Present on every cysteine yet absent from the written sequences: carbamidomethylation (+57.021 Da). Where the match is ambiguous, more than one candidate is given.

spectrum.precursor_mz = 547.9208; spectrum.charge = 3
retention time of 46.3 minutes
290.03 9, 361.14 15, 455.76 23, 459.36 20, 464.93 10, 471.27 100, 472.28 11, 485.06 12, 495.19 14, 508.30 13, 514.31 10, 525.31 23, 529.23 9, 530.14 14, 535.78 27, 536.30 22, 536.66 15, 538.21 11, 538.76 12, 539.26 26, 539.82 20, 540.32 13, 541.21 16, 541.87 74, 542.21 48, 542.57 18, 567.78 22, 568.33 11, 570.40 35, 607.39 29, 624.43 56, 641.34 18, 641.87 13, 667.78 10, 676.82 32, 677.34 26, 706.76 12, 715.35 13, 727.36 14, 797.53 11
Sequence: CEAFGWHTIIVDGH, secure, 99%
Modified residues: only the fixed ones
Formula: C74H104N20O21S
Mass error: +0.0 ppm
Bond coverage: 6 of 13
Taxon: Mus musculus
Observed mass: 1640.741 Da
Peptide ends: one end was not made by the enzyme
Peak identities:
- b2, 290.03
- b3, 361.14
- b8 2+, 495.19
- b4, 508.30
- y9 2+, 539.26
- parent-H2O 3+, 541.87
- y10 2+, 567.78
- y11 2+, 641.34
- y12 2+, 676.82
- b12 2+, 715.35

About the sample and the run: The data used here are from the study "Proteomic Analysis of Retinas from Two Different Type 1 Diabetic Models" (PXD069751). The sample was prepared from Mus musculus. The sample: material: retina. Proteins were proteolysed with trypsin. Instrument = Orbitrap Eclipse; fragmentation = CID. Fragments were measured at unit resolution, so match them within 0.5 m/z.